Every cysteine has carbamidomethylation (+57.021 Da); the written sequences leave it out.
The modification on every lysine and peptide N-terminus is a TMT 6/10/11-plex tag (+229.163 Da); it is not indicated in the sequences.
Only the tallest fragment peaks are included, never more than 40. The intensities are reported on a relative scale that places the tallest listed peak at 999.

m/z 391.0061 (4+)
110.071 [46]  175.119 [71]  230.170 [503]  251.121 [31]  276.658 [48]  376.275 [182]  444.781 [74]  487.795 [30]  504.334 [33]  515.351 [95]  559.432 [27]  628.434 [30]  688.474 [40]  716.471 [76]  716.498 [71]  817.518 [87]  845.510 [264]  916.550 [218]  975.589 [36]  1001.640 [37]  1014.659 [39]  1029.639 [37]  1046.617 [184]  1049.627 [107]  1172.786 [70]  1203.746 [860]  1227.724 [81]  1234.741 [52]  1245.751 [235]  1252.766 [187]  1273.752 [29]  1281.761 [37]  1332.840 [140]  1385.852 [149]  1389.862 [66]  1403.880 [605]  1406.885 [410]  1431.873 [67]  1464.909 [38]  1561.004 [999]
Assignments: 230.170 intact tag; 376.275 y1; 487.795 y6²⁺; 515.351 y2-NH3; 559.432 a1; 628.434 y3-NH3; 688.474 a2; 716.471 b2; 716.498 y4; 817.518 a3; 845.510 b3; 916.550 b4; 1001.640 a5; 1029.639 b5; 1561.004 p
Potential peptides:
1. KEEAIRK (99%)
Chemical formula: C61[13C]12H128N15[15N]3O18; Theoretical neutral mass: 1559.9968 Da; Intensity explained: 42%; Bond coverage: 6 of 6; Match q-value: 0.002; From protein: Desmoplakin (DSP, P15924); Location: 1874-1880; Organism: Homo sapiens; Observed mass: 1559.995 Da; Order not fixed by the main ion series: none

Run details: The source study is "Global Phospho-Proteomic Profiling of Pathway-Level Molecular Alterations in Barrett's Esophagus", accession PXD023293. Sampled organism(s): Homo sapiens. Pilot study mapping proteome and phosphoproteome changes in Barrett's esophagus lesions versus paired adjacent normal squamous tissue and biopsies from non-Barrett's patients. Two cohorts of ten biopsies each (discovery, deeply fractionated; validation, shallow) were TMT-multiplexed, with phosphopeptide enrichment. Experimental condition: material: esophageal biopsy; multiplexed: Barrett's esophagus, paired adjacent normal and non-Barrett's control biopsies. Proteins were digested with trypsin. MS instrument: Q Exactive HF-X. Processing: isotope clusters collapsed and converted to charge 1; other peaks left as measured.